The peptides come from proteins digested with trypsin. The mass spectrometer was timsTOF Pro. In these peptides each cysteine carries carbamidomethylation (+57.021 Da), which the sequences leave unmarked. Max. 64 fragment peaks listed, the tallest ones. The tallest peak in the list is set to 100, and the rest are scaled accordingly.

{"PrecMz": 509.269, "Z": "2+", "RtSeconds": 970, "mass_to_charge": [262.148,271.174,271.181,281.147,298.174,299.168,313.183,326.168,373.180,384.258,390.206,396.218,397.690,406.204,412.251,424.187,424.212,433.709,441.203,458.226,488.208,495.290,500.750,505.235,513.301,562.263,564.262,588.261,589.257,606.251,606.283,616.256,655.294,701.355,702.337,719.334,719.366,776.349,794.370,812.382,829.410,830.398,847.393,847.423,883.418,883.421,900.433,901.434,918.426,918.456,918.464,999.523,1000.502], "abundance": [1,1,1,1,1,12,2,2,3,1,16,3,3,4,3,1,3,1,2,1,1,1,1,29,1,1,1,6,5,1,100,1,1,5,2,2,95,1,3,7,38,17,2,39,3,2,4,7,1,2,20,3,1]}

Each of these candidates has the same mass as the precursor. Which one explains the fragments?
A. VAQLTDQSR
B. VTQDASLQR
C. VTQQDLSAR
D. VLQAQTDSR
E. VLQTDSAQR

Chosen: A (VAQLTDQSR). Ion types: b and y; matched: 11 for A, 1 for B, 1 for C, 4 for D and 1 for E.

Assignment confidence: confident
Fragment matches: 262.148 (y(2)) | 390.206 (y(3)) | 505.235 (y(4)) | 606.283 (y(5)) | 719.366 (y(6)) | 847.423 (y(7)) | 424.212 (y(7)²⁺) | 918.464 (y(8)) | 299.168 (b(3)) | 412.251 (b(4)) | 513.301 (b(5)) | 373.180 (y(3)-NH3) | 488.208 (y(4)-NH3) | 589.257 (y(5)-NH3) | 701.355 (y(6)-H2O) | 702.337 (y(6)-NH3) | 829.410 (y(7)-H2O) | 830.398 (y(7)-NH3) | 901.434 (y(8)-NH3) | 495.290 (b(5)-H2O) | 271.174 (a(3)) | 384.258 (a(4)) | 500.750 (p-NH3²⁺) | 313.183 (internal AQL) | 458.226 (internal QLTD)